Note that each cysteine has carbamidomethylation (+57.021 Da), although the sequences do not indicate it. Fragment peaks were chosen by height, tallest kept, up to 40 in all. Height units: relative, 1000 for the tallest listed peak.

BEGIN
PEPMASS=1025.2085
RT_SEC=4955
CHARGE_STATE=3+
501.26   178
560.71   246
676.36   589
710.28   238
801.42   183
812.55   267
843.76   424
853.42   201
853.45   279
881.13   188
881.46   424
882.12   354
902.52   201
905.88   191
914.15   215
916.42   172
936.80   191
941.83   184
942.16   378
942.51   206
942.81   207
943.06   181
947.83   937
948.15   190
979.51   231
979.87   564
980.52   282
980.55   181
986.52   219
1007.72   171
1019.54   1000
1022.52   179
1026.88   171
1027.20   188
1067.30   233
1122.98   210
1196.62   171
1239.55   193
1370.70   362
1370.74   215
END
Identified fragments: 676.36 b12(2+), 902.52 y8, 1019.54 prec-NH3(3+), 1370.74 b25(2+)
Best hit: SGNTFRPEVHLLPPPSEELALNELVTLT
Certainty: weak, 60%
Could also be: none of these [weak, 40%]
Precursor neutral mass: 3072.604 Da

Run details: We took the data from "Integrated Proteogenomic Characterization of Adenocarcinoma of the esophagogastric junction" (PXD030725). Species of origin: Homo sapiens. Sample conditions: material: esophagogastric junction tissue. The digesting enzyme was trypsin. Instrument: autoflex.